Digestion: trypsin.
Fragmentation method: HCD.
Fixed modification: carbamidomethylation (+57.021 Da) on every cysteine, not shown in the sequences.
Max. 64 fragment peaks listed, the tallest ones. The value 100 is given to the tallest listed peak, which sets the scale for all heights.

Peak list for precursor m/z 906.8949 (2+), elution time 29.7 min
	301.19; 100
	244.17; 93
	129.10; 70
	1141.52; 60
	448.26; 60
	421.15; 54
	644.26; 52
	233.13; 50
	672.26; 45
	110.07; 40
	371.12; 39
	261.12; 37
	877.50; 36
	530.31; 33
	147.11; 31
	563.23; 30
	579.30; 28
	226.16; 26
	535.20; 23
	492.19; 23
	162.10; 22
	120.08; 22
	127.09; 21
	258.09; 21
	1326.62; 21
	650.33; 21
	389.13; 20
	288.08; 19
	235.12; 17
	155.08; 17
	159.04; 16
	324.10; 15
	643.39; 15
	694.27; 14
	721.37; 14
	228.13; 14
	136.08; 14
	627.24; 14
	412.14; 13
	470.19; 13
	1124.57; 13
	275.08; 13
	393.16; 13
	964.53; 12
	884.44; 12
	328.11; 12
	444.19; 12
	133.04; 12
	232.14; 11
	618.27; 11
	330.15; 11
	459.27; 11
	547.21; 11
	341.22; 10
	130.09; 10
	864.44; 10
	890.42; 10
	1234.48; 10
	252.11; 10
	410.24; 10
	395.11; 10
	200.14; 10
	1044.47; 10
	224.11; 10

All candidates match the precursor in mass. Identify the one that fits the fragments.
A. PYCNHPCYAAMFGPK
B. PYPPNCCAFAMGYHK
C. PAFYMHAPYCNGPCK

PYCNHPCYAAMFGPK, labeled A. How many b and y ions match? 15 for A, 2 for B and 1 for C.

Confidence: near certain
Matched peaks: {"110.07": "H immonium", "120.08": "F immonium", "127.09": "GP-CO internal", "129.10": "y1-H2O", "130.09": "y1-NH3", "133.04": "C(cam) immonium", "136.08": "Y immonium", "147.11": "y1", "155.08": "GP internal", "224.11": "NH-CO internal", "226.16": "y2-H2O", "233.13": "a2", "235.12": "HP internal", "244.17": "y2", "252.11": "NH internal", "258.09": "PC internal", "261.12": "b2", "275.08": "CN internal", "301.19": "y3", "324.10": "YC internal", "393.16": "a3", "412.14": "CNH internal", "421.15": "b3", "448.26": "y4", "492.19": "PCYA internal", "535.20": "b4", "563.23": "PCYAA internal", "579.30": "y5", "644.26": "a5", "650.33": "y6", "672.26": "b5", "694.27": "PCYAAM internal", "721.37": "y7", "884.44": "y8", "1044.47": "y9", "1141.52": "y10", "1234.48": "b10"}